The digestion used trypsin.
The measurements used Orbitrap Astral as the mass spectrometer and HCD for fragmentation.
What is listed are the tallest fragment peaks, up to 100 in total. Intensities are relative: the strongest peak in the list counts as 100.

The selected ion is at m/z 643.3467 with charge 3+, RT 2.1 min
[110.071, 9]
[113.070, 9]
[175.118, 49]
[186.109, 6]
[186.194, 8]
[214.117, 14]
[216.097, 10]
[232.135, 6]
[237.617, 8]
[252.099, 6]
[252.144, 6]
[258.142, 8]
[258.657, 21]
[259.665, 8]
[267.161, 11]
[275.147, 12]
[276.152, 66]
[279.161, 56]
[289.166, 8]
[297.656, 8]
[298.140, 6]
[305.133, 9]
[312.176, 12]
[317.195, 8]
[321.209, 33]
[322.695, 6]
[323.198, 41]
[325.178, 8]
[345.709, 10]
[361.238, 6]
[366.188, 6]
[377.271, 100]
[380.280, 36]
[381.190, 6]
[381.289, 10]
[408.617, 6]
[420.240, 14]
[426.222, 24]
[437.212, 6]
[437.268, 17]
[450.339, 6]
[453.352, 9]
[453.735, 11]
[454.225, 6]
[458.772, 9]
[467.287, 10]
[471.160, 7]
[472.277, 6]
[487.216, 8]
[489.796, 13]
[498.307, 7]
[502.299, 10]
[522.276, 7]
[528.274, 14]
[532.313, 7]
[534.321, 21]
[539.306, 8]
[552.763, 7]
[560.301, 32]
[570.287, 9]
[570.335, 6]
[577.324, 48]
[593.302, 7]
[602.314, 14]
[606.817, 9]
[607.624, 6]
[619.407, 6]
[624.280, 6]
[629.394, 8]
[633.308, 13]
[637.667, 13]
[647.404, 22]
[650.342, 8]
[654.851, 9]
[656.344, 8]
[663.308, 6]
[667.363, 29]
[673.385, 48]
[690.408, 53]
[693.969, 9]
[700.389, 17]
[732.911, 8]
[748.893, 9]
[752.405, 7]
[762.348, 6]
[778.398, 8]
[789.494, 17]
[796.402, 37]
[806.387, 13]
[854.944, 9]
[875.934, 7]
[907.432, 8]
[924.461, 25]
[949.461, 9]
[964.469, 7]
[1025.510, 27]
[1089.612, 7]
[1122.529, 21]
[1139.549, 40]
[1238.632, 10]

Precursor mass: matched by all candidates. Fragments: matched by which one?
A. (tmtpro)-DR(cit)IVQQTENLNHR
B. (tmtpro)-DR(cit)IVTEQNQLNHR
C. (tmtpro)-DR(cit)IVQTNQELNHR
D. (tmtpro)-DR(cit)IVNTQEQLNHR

D
Matched b and y ions per candidate: 13 for A, 14 for B, 14 for C and 16 for D.

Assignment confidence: 90%
Ions assigned: 175.118 [y1], 312.176 [y2], 426.222 [y3], 539.306 [y4], 667.363 [y5], 796.402 [y6], 924.461 [y7], 1025.510 [y8], 1139.549 [y9], 570.287 [y9^2], 1238.632 [y10], 420.240 [b1], 577.324 [b2], 289.166 [b2^2], 690.408 [b3], 345.709 [b3^2], 522.276 [y4-17], 650.342 [y5-17], 778.398 [y6-18], 907.432 [y7-17], 453.735 [y7-18^2], 454.225 [y7-17^2], 1122.529 [y9-17], 560.301 [b2-17], 673.385 [b3-17], 637.667 [precursor-17^3], 487.216 [internal-TQEQ], 110.071 [H immonium]